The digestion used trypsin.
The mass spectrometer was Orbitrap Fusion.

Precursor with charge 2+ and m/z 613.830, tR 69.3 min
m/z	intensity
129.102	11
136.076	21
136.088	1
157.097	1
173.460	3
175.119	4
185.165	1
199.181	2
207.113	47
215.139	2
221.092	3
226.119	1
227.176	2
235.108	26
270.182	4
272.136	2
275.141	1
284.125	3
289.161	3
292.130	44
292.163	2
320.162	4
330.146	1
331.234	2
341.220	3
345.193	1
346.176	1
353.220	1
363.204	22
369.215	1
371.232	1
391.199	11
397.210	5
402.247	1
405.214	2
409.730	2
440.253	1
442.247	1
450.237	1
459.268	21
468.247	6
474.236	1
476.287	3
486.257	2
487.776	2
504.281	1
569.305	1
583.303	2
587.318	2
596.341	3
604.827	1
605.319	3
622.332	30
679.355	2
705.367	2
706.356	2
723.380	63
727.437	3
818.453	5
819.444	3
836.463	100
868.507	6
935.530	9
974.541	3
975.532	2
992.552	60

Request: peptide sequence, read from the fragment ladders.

Neutral precursor mass: 1225.645 Da, from m/z 613.830 at charge 2+.

y fragments, read from the C-terminus, starting with one water and one proton (19.018):
y1 175.119: +156.101 = R
y2 289.161: +114.042 = N
y3 402.247: +113.086 = L/I
y4 459.268: +57.021 = G
y5 622.332: +163.064 = Y
y6 723.380: +101.048 = T
y7 836.463: +113.083 = L/I
y8 935.530: +99.067 = V
y9 992.552: +57.022 = G
From the end of the y ladder to the whole peptide (MH+): 234.10 = a gap (could be A + Y, or F + S, or H + P, in either order)

In the b series, reading runs from the N-terminus and begins at a proton (1.007):
b2 235.108: +234.101 = a gap (could be A + Y, or F + S, or H + P, in either order)
b3 292.130: +57.022 = G
b4 391.199: +99.069 = V
b5 504.281: +113.082 = L/I

Combined: [234.101 Da]GVLTYGLNR. These steps give only the mass of each gap. L = Leu or Ile.

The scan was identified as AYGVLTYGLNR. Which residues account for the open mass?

234.101 = AY (calculated 234.100)
The peptide's calculated mass is 1225.646 Da.

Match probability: 99%
Peak identities: 175.119 [y1] | 289.161 [y2] | 402.247 [y3] | 459.268 [y4] | 622.332 [y5] | 723.380 [y6] | 836.463 [y7] | 935.530 [y8] | 992.552 [y9] | 235.108 [b2] | 292.130 [b3] | 391.199 [b4] | 504.281 [b5] | 272.136 [y2-NH3] | 442.247 [y4-NH3] | 705.367 [y6-H2O] | 706.356 [y6-NH3] | 818.453 [y7-H2O] | 819.444 [y7-NH3] | 409.730 [y7-H2O++] | 974.541 [y9-H2O] | 975.532 [y9-NH3] | 487.776 [y9-H2O++] | 569.305 [y10-H2O++] | 587.318 [b6-H2O] | 207.113 [a2] | 363.204 [a4] | 476.287 [a5] | 604.827 [parent-H2O++] | 129.102 [internal GV-CO] | 157.097 [internal GV] | 215.139 [internal LT] | 221.092 [internal YG] | 270.182 [internal GVL] | 320.162 [internal YGV] | 371.232 [internal GVLT] | 136.076 [imm(Y)]